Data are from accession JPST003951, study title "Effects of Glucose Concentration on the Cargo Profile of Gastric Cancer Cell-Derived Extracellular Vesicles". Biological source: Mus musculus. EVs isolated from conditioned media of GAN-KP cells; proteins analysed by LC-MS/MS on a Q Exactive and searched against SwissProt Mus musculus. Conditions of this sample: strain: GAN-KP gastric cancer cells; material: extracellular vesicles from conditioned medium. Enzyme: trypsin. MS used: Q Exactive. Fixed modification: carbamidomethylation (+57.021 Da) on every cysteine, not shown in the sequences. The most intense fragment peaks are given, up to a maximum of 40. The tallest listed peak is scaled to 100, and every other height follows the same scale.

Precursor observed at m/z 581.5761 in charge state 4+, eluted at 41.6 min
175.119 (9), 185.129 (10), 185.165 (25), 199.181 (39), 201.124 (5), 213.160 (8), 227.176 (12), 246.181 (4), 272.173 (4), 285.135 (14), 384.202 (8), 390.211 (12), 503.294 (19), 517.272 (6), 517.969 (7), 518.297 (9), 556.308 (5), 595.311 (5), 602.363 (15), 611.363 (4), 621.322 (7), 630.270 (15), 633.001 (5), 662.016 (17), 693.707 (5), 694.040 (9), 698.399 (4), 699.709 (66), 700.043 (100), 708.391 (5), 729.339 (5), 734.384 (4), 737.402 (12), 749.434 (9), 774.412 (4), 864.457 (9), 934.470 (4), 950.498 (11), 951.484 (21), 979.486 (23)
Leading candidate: IILSTEDRYIVTQYSLRPR
Conf.: very strong, 99%
Other candidates: none found
Mods: none; Monoisotopic mass: 2322.2696 Da; Mass error: +2.5 ppm; Matched intensity: 51%; Bonds covered: 9 of 18; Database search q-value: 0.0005; Taxon: Mus musculus; Measured neutral mass: 2322.275 Da
Peak annotations:
700.043: y17^3 iso1
699.709: y17^3
199.181: a2
662.016: y16^3
737.402: y18^3
227.176: b2
175.119: y1
517.969: y12^3
556.308: y13^3
633.001: y15^3
611.363: y5-NH3
698.399: y11^2
272.173: y2